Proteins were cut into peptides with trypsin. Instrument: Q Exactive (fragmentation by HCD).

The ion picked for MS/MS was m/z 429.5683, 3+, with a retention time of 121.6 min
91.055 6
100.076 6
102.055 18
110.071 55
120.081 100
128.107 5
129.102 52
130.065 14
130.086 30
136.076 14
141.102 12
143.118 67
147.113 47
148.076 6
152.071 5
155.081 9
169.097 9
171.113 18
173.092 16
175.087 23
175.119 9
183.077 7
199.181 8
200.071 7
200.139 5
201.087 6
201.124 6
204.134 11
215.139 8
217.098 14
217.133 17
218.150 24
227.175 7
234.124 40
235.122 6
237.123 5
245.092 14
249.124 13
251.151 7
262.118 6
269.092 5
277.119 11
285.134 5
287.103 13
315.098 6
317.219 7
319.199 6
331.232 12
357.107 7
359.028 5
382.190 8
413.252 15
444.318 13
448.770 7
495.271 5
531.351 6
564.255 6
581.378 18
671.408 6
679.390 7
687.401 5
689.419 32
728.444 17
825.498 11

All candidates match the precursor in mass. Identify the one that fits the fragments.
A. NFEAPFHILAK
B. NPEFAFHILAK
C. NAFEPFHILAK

Choice A, NFEAPFHILAK. Matched b and y ions per candidate: 10 for A, 6 for B and 8 for C.

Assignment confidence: 99%
Interpreted peaks: {"102.06": "imm E", "110.07": "imm H", "120.08": "imm F", "129.10": "y1-18", "130.09": "y1-17", "141.10": "internal AP-28", "147.11": "y1", "169.10": "internal AP", "173.09": "internal EA-28", "183.08": "internal EA-18", "199.18": "internal IL-28", "200.14": "y2-18", "201.09": "internal EA", "201.12": "y2-17", "218.15": "y2", "227.18": "internal IL", "234.12": "a2", "245.09": "b2-17", "249.12": "internal FE-28", "251.15": "internal HI", "262.12": "b2", "277.12": "internal FE", "285.13": "internal FH", "331.23": "y3", "382.19": "internal PFH", "413.25": "y7^2", "444.32": "y4", "448.77": "y8^2", "495.27": "internal PFHI", "581.38": "y5", "679.39": "internal PFHILA", "728.44": "y6", "825.50": "y7"}